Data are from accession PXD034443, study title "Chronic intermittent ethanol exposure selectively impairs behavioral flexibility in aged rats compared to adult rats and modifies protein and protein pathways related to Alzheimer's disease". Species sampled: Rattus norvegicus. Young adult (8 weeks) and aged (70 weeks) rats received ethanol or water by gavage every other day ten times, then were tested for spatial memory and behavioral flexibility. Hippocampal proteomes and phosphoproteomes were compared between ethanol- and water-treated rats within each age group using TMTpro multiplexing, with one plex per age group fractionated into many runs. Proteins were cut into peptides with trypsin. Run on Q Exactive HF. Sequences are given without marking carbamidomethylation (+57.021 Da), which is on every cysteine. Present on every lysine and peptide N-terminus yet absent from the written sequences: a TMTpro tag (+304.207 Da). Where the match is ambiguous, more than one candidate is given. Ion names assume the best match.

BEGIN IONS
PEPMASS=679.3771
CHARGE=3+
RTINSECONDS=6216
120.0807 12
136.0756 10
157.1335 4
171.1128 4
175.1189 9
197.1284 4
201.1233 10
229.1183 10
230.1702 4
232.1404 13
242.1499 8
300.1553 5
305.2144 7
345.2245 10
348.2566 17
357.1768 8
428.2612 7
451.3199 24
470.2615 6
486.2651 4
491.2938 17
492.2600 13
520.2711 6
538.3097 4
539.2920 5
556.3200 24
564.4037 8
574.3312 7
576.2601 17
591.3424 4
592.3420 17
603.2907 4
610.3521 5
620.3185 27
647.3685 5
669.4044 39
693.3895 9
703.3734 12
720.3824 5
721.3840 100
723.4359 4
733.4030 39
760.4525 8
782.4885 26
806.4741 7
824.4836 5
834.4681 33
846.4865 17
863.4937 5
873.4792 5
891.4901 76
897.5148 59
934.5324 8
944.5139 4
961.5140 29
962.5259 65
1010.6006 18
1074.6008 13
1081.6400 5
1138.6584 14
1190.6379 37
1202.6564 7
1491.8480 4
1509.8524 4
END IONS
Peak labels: {"721.38": "b3", "891.49": "b5", "962.53": "b6", "897.51": "y8-CH4SO", "733.40": "y6", "669.40": "y6-CH4SO", "1190.64": "b8", "834.47": "b4", "961.51": "y8", "620.32": "y5", "782.49": "y7-CH4SO", "556.32": "y5-CH4SO", "1010.60": "y9-CH4SO", "846.49": "y7", "592.34": "b2", "491.29": "b1", "1138.66": "y11-CH4SO", "1074.60": "y9", "232.14": "y2", "492.26": "y4", "703.37": "b3-H2O", "229.12": "int(LD)", "201.12": "int(LD-CO)", "345.22": "y3", "693.39": "a3", "175.12": "y1", "242.15": "int(LQ)", "357.18": "int(GALD)", "934.53": "a6", "428.26": "y4-CH4SO", "305.21": "cleaved tag", "574.33": "b2-H2O", "806.47": "a4", "1202.66": "y11", "470.26": "int(DILQ)", "873.48": "b5-H2O", "863.49": "a5", "300.16": "int(ELG)", "1081.64": "y10-CH4SO", "171.11": "int(LG)", "603.29": "y5-NH3", "944.51": "b6-H2O"}
Peptide matches:
- WTELGALDILQM[Oxidation]LGR (0.99)
Elemental formula: C85[13C]7H151N21[15N]2O26S | Mass error: -0.1 ppm | Backbone bonds with an ion: 14 of 14 | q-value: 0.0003 | Order taken from the database: none